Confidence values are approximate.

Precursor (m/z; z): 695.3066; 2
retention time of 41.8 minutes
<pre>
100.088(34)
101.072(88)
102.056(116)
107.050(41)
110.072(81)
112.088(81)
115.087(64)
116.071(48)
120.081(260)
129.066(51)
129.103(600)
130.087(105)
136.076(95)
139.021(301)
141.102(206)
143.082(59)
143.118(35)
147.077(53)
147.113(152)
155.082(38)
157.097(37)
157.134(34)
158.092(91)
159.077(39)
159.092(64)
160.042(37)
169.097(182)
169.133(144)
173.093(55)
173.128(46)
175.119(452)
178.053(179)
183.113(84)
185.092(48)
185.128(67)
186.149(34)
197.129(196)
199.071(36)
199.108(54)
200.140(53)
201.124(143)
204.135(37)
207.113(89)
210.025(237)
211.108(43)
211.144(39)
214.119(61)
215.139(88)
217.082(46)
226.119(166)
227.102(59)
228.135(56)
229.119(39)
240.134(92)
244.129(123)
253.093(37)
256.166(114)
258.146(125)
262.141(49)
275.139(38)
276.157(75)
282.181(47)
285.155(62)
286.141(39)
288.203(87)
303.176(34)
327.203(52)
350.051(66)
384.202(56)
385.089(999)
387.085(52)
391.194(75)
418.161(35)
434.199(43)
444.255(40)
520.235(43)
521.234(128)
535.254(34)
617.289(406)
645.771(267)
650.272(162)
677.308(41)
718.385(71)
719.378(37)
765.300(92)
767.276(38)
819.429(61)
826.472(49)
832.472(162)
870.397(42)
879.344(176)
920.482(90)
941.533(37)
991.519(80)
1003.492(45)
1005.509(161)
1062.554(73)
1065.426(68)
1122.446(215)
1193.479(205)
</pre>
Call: VPAGWNDESGSDR (99%)
Modified residues: none
Precursor mass error: +2.1 ppm
Share of listed intensity explained: 25%
Cleavages seen: 10 of 12
Protein match: Fatty acid synthase (MSMEI_4637, I7GCU8)
Precursor neutral mass: 1388.599 Da
Residues whose order the peaks leave open: G10-D12
Identified fragments: 102.06 -> imm. E | 112.09 -> imm. R-NH3 | 158.09 -> y1-NH3 | 159.09 -> imm. W | 169.13 -> a2 | 175.12 -> y1 | 197.13 -> b2 | 226.12 -> int(PAG) | 434.20 -> y4 | 521.23 -> y5 | 645.77 -> y12++ | 650.27 -> y6 | 765.30 -> y7 | 879.34 -> y8 | 1065.43 -> y9 | 1122.45 -> y10 | 1193.48 -> y11

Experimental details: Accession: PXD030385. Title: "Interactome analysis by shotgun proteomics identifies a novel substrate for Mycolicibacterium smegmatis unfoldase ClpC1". The sample comes from Mycolicibacterium smegmatis MC2 155. Conditions of this sample: strain: MC2155; treatment: anti-FLAG co-immunoprecipitation. The digestion used trypsin. MS instrument: Q Exactive.